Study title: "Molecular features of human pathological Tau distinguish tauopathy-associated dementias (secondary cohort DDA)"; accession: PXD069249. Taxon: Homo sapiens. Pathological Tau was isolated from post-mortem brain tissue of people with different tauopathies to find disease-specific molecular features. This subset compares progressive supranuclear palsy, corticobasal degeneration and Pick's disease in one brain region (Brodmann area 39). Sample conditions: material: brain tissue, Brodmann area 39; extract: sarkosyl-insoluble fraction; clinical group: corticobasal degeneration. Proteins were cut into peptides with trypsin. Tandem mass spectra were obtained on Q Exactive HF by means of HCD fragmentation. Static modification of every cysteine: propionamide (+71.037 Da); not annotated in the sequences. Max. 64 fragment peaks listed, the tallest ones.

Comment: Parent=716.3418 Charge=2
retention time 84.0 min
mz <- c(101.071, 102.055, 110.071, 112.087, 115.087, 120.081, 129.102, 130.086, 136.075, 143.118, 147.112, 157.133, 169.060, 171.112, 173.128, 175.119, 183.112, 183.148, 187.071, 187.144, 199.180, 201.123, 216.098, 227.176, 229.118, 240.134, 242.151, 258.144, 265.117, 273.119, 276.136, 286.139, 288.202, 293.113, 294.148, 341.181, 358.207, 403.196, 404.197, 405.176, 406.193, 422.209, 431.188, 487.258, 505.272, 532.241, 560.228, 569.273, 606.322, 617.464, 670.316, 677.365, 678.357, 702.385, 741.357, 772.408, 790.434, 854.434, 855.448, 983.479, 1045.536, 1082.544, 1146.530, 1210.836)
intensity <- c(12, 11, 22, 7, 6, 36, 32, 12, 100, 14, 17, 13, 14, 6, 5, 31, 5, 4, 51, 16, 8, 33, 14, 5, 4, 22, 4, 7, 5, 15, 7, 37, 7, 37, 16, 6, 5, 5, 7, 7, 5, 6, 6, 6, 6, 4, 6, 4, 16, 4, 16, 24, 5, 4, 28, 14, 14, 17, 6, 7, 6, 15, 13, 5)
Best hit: EGVYELATFQM[Oxidation]K, 0.99
PTMs: oxidation on M11; Molecular formula: C64H98N14O21S; Monoisotopic mass: 1430.6752 Da; Precursor mass error: -4.3 ppm; Explained intensity: 62%; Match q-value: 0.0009; Protein match: Protein NipSnap homolog 3A (NIPSNAP3A, Q9UFN0); Residues: 143-154; Neutral mass: 1430.669 Da; Order not fixed by the main ion series: E1-G2
Assignments:
* 101.071 = immonium Q
* 102.055 = a1
* 120.081 = immonium F
* 129.102 = y1-H2O
* 130.086 = y1-NH3
* 136.075 = immonium Y
* 147.112 = y1
* 169.060 = b2-H2O
* 187.071 = b2
* 258.144 = a3
* 265.117 = int. YE-CO
* 276.136 = y2-H2O
* 286.139 = b3
* 293.113 = int. YE
* 294.148 = y2
* 358.207 = y3-CH4SO
* 404.197 = y3-H2O
* 405.176 = y3-NH3
* 406.193 = int. YEL
* 422.209 = y3
* 431.188 = b4-H2O
* 505.272 = y4-CH4SO
* 560.228 = b5-H2O
* 569.273 = y4
* 606.322 = y5-CH4SO
* 670.316 = y5
* 741.357 = y6
* 854.434 = y7
* 983.479 = y8
* 1082.544 = y9-CH4SO
* 1146.530 = y9